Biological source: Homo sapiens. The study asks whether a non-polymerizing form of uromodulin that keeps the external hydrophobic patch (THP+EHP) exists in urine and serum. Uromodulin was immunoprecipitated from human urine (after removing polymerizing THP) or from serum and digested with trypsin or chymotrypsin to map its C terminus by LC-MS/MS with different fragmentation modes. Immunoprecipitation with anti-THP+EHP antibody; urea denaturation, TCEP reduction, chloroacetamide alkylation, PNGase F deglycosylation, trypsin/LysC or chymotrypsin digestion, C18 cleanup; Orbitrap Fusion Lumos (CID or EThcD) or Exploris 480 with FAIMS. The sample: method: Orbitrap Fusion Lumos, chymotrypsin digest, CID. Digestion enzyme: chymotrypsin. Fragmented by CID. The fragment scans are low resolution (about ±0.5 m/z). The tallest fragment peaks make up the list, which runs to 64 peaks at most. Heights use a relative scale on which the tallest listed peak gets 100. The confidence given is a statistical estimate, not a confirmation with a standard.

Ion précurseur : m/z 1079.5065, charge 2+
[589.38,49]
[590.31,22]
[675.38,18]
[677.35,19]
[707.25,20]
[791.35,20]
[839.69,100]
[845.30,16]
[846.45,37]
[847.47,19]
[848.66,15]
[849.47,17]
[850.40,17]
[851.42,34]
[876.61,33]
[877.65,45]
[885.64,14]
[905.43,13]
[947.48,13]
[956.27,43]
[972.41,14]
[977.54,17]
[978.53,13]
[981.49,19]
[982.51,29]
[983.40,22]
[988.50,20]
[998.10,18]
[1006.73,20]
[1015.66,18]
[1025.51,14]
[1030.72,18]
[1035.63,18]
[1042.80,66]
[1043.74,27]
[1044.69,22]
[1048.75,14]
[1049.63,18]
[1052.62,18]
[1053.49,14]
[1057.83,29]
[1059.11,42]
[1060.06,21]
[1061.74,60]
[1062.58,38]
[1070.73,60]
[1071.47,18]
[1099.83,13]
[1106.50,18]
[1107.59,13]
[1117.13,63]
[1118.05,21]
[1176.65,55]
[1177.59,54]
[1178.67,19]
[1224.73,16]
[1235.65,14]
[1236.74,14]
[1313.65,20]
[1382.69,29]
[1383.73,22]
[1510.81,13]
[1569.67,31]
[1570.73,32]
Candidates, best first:
1. SC(cam)TLGEKFEETTADGRKTQ | very strong
Chemical formula: C88H144N26O35S; Precursor mass error: -1.1 ppm; Cleavages seen: 7 of 18; Species: Homo sapiens; Neutral mass: 2156.998 Da
Labelled peaks:
- y5, 589.38
- y8, 876.61
- y9, 977.54
- y10, 1106.50
- y11, 1235.65
- y12, 1382.69
- y13, 1510.81
- b9, 1052.62
- b14, 1569.67
- b8-H2O, 905.43
- y17++ or b17++, 956.27
- precursor-H2O++, 1070.73
- y5 isotope, 590.31
- y9 isotope, 978.53
- b9 isotope, 1053.49
- y10 isotope, 1107.59
- b14 isotope, 1570.73